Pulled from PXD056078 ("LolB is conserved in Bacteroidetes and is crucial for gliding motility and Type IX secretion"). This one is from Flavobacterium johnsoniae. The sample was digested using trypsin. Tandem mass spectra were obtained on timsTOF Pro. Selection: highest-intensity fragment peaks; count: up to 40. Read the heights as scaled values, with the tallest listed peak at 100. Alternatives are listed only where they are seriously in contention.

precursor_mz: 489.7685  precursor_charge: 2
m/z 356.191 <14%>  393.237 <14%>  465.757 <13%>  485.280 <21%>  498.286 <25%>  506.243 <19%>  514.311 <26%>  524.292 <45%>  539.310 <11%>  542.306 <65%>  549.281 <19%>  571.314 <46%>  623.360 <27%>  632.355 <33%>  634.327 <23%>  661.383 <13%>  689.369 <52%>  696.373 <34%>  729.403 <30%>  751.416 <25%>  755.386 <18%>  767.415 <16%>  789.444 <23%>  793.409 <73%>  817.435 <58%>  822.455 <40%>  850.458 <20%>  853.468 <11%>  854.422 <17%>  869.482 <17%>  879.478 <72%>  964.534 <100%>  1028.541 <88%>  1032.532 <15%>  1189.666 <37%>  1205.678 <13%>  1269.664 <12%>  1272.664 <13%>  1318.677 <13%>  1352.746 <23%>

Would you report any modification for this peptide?
None to report.

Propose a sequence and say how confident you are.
{"VGAQVMFVK": "90%"}

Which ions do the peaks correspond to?
y8 = 879.48, y4 = 524.29, y7 = 822.46, y5 = 623.36, y6 = 751.42, b4 = 356.19

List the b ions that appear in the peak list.
b4.